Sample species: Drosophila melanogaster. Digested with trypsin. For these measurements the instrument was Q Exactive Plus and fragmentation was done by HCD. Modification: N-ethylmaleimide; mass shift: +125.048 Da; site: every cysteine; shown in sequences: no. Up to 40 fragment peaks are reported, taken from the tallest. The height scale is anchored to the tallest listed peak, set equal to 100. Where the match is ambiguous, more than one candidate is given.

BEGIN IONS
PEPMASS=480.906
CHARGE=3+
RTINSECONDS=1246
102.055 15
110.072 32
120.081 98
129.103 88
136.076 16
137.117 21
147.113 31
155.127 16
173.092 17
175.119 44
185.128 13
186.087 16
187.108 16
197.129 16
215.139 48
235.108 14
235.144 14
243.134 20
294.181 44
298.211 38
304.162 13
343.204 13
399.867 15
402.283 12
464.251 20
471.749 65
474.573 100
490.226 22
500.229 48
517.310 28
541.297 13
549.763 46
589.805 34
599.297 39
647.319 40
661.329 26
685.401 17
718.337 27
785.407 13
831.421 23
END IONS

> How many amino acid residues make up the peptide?
13 amino acid residues.

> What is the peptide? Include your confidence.
  FDGGHQNPADVKR (99%)

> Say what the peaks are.
y(1) at 175.119, y(3) at 402.283, y(4) at 517.310, y(6) at 685.401, y(6)^2+ at 343.204, y(8)^2+ at 464.251, y(11)^2+ at 589.805, y(12)^2+ at 647.319, a(2) at 235.108, imm H at 110.072, imm F at 120.081

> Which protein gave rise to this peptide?
Syncrip, isoform J (Syp, A0A0B4KHT5), residues 710 to 722; number of other genes with the same peptide: 1.

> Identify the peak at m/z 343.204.
The m/z 343.204 peak is y(6)^2+, meaning the last 6 residues (PADVKR), charge 2+.

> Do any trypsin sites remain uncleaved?
Yes, 1; the enzyme did not cut after K12.